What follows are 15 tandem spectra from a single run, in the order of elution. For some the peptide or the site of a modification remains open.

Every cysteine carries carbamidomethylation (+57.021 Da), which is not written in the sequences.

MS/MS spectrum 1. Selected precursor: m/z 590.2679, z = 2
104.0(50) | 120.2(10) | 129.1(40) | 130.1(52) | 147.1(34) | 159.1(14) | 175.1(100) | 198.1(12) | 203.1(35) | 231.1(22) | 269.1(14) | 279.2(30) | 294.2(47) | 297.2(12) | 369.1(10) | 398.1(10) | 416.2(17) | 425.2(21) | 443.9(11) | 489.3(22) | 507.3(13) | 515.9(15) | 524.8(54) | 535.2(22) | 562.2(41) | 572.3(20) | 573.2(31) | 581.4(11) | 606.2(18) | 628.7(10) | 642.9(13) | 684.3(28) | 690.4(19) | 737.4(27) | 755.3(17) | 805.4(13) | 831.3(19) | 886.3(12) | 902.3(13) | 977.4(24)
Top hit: MAGDDKHMFK
Confidence: 99%
Also possible: none
Chemical formula: C50H78N14O15S2
Theoretical neutral mass: 1178.5212 Da
Precursor mass error: -0.0 ppm
Residues the ladder does not order: G3-D4
Assignments: 120.2 [immonium F] | 129.1 [y1-H2O] | 130.1 [y1-NH3] | 147.1 [y1] | 175.1 [a2] | 203.1 [b2] | 294.2 [y2] | 425.2 [y3] | 489.3 [y8^2] | 515.9 [y9-H2O^2] | 524.8 [y9^2] | 562.2 [y4] | 581.4 [prec-H2O^2] | 690.4 [y5] | 737.4 [b7-H2O] | 755.3 [b7] | 805.4 [y6] | 886.3 [b8] | 977.4 [y8]

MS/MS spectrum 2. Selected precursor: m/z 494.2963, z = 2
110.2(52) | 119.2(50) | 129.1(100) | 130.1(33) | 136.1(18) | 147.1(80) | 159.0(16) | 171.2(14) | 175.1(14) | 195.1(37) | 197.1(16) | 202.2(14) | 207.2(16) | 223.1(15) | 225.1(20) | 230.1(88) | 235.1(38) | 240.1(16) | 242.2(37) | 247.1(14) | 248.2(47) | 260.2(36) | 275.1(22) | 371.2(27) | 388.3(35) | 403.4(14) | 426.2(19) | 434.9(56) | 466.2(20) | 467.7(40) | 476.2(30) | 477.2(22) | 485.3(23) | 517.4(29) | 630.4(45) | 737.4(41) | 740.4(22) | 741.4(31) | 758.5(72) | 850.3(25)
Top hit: TQQLELKK
Confidence: 90%
Also possible: none
Chemical formula: C43H78N12O14
Theoretical neutral mass: 986.5760 Da
Precursor mass error: +2.0 ppm
Residues the ladder does not order: T1-Q2
Assignments: 129.1 [y1-H2O] | 147.1 [y1] | 202.2 [a2] | 230.1 [b2] | 275.1 [y2] | 388.3 [y3] | 485.3 [prec-H2O^2] | 517.4 [y4] | 630.4 [y5] | 740.4 [y6-H2O] | 758.5 [y6]

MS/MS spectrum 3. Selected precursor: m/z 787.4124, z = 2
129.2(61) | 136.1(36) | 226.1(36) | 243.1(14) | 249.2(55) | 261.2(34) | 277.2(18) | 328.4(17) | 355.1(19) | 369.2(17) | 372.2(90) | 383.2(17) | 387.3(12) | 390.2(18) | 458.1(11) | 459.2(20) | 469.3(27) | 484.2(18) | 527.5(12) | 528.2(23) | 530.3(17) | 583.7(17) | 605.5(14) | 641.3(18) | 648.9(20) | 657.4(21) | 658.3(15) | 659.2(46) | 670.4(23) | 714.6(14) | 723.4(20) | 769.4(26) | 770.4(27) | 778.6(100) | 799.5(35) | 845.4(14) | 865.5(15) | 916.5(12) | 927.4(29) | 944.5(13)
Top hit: KNGSTAVAESVASPQK
Confidence: 99%
Also possible: none
Chemical formula: C65H112N20O25
Theoretical neutral mass: 1572.8107 Da
Precursor mass error: -0.3 ppm
Residues the ladder does not order: G3-S4, T5-V7, E9-V11, P14-K16
Assignments: 129.2 [y1-H2O] | 226.1 [b2-NH3] | 243.1 [b2] | 355.1 [y3-NH3] | 369.2 [b4-H2O] | 372.2 [y3] | 387.3 [b4] | 459.2 [y4] | 530.3 [y5] | 641.3 [b7-NH3] | 714.6 [b15^2 or y15-H2O^2] | 723.4 [y15^2] | 778.6 [prec-H2O^2] | 845.4 [y8] | 916.5 [y9] | 927.4 [b10-H2O]

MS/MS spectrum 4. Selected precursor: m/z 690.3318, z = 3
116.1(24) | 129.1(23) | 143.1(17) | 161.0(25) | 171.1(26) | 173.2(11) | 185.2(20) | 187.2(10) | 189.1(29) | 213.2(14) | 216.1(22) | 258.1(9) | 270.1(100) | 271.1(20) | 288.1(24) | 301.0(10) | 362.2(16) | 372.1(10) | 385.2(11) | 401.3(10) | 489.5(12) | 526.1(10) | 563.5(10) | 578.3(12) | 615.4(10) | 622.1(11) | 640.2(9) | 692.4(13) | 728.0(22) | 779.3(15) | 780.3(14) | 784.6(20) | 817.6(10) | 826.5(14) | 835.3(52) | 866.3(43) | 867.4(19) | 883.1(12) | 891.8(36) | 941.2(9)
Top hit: STVLTNGEAAMQSSNSESKK
Confidence: 99%
Also possible: none
Chemical formula: C82H141N25O35S
Theoretical neutral mass: 2067.9743 Da
Precursor mass error: -0.3 ppm
Residues the ladder does not order: S1-T2, N6-A10, M11-Q12, S16-E17, S18-K20
Assignments: 161.0 [a2] | 171.1 [b2-H2O] | 189.1 [b2] | 270.1 [b3-H2O] | 288.1 [b3] | 362.2 [y3] | 401.3 [b4] | 563.5 [y10^2] | 578.3 [y5] | 692.4 [y6] | 779.3 [y7] | 784.6 [y15^2] | 835.3 [y16^2] | 866.3 [y8] | 867.4 [y8 13C] | 891.8 [y17^2] | 941.2 [y18^2]

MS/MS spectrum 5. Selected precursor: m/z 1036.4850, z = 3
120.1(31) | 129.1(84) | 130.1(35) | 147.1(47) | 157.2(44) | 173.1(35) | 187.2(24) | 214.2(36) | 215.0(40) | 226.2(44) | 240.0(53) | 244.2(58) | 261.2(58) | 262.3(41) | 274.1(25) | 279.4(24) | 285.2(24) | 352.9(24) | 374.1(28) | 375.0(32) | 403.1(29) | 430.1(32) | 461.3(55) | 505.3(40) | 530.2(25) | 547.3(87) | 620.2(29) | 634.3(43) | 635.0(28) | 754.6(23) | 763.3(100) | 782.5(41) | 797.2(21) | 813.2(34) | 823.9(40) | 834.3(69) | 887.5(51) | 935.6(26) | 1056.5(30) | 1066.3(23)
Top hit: RFQDSEFSSSQGEDEKTSQTSLTASINK
Confidence: 90%
Also possible: none
Chemical formula: C128H203N37O53
Theoretical neutral mass: 3106.4327 Da
Precursor mass error: +0.2 ppm
Residues the ladder does not order: R1-F2, Q3-D4, F7-D14, E15-K16, T17-A24, S25-I26
Assignments: 120.1 [immonium F] | 129.1 [a1 or y1-H2O] | 147.1 [y1] | 261.2 [y2] | 274.1 [b4^2] | 374.1 [y3 or y7^2] | 461.3 [y4] | 530.2 [b4-NH3] | 547.3 [b4] | 620.2 [b16^3] | 634.3 [b5] | 754.6 [y14^2] | 763.3 [b6] | 782.5 [y22^3] | 935.6 [y26^3] | 1056.5 [y20^2 or a9]

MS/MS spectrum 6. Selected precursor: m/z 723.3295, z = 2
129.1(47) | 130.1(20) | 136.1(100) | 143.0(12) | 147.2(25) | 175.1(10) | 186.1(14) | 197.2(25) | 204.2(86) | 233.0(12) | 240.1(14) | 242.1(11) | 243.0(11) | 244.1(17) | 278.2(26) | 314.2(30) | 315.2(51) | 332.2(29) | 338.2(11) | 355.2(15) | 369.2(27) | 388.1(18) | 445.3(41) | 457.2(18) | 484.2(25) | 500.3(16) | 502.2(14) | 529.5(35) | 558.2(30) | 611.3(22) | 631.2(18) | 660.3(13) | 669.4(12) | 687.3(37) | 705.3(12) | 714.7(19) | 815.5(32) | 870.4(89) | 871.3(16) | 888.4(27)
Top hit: AAGSSSDPLMCPPR
Confidence: 90%
Also possible: none
Chemical formula: C58H96N18O21S2
Theoretical neutral mass: 1444.6439 Da
Precursor mass error: +0.4 ppm
Residues the ladder does not order: G3-D7, P8-L9
Assignments: 143.0 [b2] | 175.1 [y1] | 369.2 [y3] | 529.5 [y4] | 558.2 [b7-H2O] | 660.3 [y5] | 870.4 [y7] | 871.3 [y7 13C]

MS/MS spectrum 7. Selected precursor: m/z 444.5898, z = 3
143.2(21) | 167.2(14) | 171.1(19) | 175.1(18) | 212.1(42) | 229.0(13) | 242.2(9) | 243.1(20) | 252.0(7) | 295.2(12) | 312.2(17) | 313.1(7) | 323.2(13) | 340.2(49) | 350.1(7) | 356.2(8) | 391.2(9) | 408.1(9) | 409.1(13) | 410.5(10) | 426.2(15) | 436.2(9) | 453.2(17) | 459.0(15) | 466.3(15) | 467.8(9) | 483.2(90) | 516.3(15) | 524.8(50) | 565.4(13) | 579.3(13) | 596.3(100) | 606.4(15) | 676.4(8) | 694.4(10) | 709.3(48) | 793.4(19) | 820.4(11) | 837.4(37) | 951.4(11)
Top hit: LGLPNQLLGNHR
Confidence: 99%
Also possible: none
Chemical formula: C58H98N20O16
Theoretical neutral mass: 1330.7470 Da
Precursor mass error: +0.5 ppm
Residues the ladder does not order: L1-G2
Assignments: 143.2 [a2] | 171.1 [b2] | 175.1 [y1] | 242.2 [y4^2] | 312.2 [y2] | 408.1 [y3-H2O] | 409.1 [y3-NH3] | 426.2 [y3] | 483.2 [y4] | 524.8 [y9^2] | 579.3 [b11^2 or y5-NH3] | 596.3 [y5] | 709.3 [y6] | 837.4 [y7] | 951.4 [y8]

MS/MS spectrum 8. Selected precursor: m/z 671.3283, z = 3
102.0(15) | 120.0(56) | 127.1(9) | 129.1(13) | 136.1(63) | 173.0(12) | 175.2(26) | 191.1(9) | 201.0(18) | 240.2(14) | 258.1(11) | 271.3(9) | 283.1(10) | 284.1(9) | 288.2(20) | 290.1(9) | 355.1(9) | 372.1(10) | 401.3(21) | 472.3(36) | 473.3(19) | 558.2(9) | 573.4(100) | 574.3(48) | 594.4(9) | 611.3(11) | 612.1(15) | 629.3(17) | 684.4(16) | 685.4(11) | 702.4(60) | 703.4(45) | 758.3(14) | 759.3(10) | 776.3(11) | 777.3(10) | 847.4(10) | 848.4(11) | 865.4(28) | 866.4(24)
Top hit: EKGNEAFAEGNYETAILR
Confidence: 99%
Also possible: none
Chemical formula: C87H134N24O31
Theoretical neutral mass: 2010.9647 Da
Precursor mass error: -0.8 ppm
Residues the ladder does not order: E1-K2, G3-E5, E9-N11
Assignments: 102.0 [a1] | 120.0 [immonium F] | 136.1 [immonium Y] | 175.2 [y1] | 240.2 [b2-H2O] | 258.1 [b2] | 288.2 [y2] | 401.3 [y3] | 472.3 [y4] | 558.2 [b5] | 573.4 [y5] | 611.3 [b6-H2O] | 629.3 [b6] | 684.4 [y6-H2O] | 702.4 [y6] | 758.3 [b7-H2O] | 776.3 [b7] | 847.4 [b8] | 848.4 [y7-NH3] | 865.4 [y7]

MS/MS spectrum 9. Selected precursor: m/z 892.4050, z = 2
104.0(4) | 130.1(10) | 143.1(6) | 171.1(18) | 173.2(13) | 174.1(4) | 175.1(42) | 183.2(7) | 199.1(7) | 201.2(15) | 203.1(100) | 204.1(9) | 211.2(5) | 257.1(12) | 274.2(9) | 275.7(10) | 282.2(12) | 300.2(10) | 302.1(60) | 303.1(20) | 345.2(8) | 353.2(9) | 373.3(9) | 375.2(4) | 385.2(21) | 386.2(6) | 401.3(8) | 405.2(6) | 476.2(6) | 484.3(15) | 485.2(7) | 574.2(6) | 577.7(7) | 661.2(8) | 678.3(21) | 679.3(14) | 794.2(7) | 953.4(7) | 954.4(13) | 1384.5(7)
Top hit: MAVVTVDDCDTTMAVR
Confidence: 99%
Also possible: none
Chemical formula: C71H122N20O27S3
Theoretical neutral mass: 1782.7950 Da
Precursor mass error: +0.2 ppm
Residues the ladder does not order: M1-A2, T5-D8, C9-D10, A14-V15
Assignments: 175.1 [y1] | 203.1 [b2] | 257.1 [y2-NH3] | 274.2 [y2 or a3] | 302.1 [b3] | 345.2 [y3] | 373.3 [a4] | 401.3 [b4] | 476.2 [y4] | 484.3 [b5-H2O] | 661.2 [y6-NH3] | 678.3 [y6] | 953.4 [y8]

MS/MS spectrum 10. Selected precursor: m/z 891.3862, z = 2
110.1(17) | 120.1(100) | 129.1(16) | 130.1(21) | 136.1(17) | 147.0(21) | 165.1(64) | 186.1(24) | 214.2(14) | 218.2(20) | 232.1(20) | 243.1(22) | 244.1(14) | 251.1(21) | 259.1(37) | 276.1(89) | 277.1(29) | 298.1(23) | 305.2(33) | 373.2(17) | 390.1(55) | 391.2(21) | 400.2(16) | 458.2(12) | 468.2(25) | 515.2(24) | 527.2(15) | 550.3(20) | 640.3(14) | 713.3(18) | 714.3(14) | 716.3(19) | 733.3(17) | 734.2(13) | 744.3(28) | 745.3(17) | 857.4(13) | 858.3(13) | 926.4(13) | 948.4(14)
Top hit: unassigned

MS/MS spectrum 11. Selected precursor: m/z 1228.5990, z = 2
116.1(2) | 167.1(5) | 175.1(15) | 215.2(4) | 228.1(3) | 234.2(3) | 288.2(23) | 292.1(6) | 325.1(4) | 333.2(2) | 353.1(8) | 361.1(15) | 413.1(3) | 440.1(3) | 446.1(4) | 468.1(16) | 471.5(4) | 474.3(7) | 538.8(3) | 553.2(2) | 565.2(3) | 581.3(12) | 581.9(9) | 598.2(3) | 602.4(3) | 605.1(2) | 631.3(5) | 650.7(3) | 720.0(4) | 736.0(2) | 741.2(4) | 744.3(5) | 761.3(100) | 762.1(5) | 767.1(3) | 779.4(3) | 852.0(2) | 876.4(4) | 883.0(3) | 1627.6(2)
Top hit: no reliable match

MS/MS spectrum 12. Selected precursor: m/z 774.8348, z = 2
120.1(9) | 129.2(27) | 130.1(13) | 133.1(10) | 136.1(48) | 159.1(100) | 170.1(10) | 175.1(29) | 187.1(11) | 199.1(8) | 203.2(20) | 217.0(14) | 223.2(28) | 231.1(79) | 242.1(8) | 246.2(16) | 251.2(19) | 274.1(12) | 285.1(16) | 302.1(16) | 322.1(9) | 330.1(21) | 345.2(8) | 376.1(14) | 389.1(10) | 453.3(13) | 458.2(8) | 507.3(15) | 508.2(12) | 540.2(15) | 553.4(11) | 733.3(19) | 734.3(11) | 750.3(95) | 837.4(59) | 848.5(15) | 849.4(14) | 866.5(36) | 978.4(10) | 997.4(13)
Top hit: YSWDCSPLSMFR
Confidence: 99%
Also possible: none
Chemical formula: C69H97N17O20S2
Theoretical neutral mass: 1547.6537 Da
Precursor mass error: +0.9 ppm
Residues the ladder does not order: Y1-S2, W3-D4, P7-L8
Assignments: 120.1 [immonium F] | 159.1 [immonium W] | 175.1 [y1] | 223.2 [a2] | 251.2 [b2] | 322.1 [y2] | 453.3 [y3] | 540.2 [y4] | 750.3 [y6] | 837.4 [y7] | 997.4 [y8]

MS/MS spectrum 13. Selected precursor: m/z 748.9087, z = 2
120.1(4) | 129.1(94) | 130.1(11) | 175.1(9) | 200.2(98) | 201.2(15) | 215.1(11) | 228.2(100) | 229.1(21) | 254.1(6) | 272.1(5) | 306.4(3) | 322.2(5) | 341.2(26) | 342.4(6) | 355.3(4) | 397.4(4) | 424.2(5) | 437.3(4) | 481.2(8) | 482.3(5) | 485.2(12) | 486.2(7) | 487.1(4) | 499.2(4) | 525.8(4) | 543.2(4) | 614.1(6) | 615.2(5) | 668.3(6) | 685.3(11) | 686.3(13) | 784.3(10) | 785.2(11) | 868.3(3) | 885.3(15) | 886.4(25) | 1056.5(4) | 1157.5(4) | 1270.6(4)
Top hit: unknown

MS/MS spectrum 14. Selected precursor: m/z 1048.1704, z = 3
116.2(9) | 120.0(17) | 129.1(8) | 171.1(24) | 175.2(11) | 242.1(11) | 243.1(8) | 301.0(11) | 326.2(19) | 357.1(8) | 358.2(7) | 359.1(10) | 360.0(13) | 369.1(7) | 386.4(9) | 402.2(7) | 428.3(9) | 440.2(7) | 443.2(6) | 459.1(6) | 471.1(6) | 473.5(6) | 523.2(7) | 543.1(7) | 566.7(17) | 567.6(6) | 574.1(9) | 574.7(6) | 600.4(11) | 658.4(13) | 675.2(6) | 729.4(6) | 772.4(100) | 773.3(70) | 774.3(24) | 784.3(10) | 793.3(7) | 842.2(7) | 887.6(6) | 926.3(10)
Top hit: STAGGDSVQICTNPLDTFFPFDPCVLKR
Confidence: 60%
Also possible: none
Assignments: 120.0 [immonium F] | 171.1 [b2-H2O] | 175.2 [y1] | 242.1 [b3-H2O] | 471.1 [b6-H2O] | 658.4 [y5-NH3] | 772.4 [y6] | 887.6 [y7] | 926.3 [y15^2]

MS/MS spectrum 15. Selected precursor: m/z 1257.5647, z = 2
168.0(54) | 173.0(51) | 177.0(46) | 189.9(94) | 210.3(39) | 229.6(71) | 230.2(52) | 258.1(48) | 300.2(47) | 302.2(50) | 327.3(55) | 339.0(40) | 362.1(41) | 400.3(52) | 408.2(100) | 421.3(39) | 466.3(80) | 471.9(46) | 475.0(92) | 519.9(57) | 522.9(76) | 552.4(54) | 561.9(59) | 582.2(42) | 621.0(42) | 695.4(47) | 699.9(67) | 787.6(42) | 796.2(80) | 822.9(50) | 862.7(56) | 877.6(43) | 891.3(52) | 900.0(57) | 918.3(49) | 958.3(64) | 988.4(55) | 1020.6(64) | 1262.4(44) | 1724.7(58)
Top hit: [+42.0106]-M[+15.9949]MSDASDMLAAALEQMDGIIAGSK
Confidence: 70%
Also possible: [+42.0106]-MM[+15.9949]SDASDMLAAALEQMDGIIAGSK (5%)
Assignments for the leading candidate: 189.9 [b1] | 362.1 [y4] | 408.2 [b3] | 475.0 [y5] | 522.9 [b4] | 796.2 [b7] | 891.3 [y9]

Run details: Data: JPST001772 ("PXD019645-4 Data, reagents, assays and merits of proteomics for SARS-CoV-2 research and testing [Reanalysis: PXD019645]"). Spectral libraries for DIA and PRM assays of viral proteins were also generated. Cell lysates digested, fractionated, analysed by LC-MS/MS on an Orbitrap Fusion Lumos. Digestion: trypsin. Instrument: Orbitrap Fusion Lumos. Expect fragment mass errors of up to 0.5 m/z.